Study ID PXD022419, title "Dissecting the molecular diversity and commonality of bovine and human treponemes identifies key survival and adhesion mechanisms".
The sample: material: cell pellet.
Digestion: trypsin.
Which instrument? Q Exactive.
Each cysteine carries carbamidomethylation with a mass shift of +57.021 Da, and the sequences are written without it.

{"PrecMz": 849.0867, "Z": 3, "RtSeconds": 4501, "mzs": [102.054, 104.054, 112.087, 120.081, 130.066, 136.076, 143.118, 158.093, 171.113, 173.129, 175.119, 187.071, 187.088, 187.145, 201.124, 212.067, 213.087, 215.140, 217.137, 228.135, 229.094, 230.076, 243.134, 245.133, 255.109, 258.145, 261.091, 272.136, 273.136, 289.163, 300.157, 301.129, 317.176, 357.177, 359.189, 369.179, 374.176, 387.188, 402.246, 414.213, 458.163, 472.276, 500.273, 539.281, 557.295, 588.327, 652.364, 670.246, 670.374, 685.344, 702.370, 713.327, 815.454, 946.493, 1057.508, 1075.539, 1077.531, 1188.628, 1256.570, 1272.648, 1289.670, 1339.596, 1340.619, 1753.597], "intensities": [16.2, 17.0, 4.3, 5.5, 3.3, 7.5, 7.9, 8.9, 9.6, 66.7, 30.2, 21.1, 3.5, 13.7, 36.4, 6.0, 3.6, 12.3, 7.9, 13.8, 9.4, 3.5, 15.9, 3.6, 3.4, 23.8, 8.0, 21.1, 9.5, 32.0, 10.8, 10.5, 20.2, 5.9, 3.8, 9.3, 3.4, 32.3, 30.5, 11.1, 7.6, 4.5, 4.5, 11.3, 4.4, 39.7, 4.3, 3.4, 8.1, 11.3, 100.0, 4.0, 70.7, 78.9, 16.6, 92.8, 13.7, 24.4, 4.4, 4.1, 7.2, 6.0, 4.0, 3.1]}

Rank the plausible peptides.
SLGEIGINNNDETIEMINWINR
Confidence: 99%

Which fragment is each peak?
* 175.119 = y1 +R
* 289.163 = y2 +N
* 402.246 = y3 +I
* 588.327 = y4 +W
* 702.370 = y5 +N
* 815.454 = y6 +I
* 946.493 = y7 +M
* 1075.539 = y8 +E
* 1188.628 = y9 +I
* 1289.670 = y10 +T
* 201.124 = b2 +SL
* 258.145 = b3 +G
* 387.188 = b4 +E
* 500.273 = b5 +I
* 557.295 = b6 +G
* 670.374 = b7 +I
* 1256.570 = b12
* 158.093 = y1-NH3
* 272.136 = y2-NH3
* 685.344 = y5-NH3
* 1272.648 = y10-NH3
* 369.179 = b4-H2O
* 539.281 = b6-H2O
* 652.364 = b7-H2O
* 173.129 = a2
* 472.276 = a5
* 143.118 = int LG-CO
* 171.113 = int LG
* 187.071 = int GE
* 187.145 = int TI-CO
* 215.140 = int TI
* 217.137 = int MI-CO
* 228.135 = int IN
* 229.094 = int NN
* 230.076 = int ND
* 243.134 = int EI
* 245.133 = int MI
* 261.091 = int EM
* 273.136 = int NW-CO
* 300.157 = int LGE
* 301.129 = int NW
* 357.177 = int GEIG
* 374.176 = int IEM
* 414.213 = int INW
* 458.163 = int NNND
* 102.054 = immonium E
* 104.054 = immonium M
* 112.087 = immonium R-NH3

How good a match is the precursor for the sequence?
Compared with the calculated m/z (849.0832), the error amounts to +4.1 ppm.